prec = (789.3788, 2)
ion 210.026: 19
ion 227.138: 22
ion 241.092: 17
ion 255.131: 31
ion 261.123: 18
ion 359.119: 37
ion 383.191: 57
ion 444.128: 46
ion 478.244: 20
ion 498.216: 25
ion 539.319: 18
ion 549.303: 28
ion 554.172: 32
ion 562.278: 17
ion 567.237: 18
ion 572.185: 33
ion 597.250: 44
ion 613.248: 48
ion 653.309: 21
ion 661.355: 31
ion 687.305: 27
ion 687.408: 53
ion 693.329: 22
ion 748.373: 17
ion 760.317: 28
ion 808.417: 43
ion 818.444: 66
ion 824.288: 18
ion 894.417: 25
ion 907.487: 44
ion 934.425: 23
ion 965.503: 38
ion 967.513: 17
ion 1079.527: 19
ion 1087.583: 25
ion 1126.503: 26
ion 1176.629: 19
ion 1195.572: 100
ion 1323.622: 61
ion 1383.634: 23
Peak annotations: 227.138 a2; 255.131 b2; 359.119 internal-QDD; 383.191 b3; 498.216 b4; 613.248 b5; 653.309 y12-H2O++; 687.408 y7; 760.317 b6; 818.444 y8; 965.503 y9; 1195.572 y11; 1323.622 y12
Interpretation: [Delta:H(2)C(2)]-DLQDDFMGGAEIIK (confidence 0.40)
Precursor neutral mass: 1576.743 Da

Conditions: Sample organism: Arabidopsis thaliana. Sample conditions: extract: IgG bead affinity purification, in-gel tryptic digest. Enzyme: trypsin. Instrument of acquisition: maXis.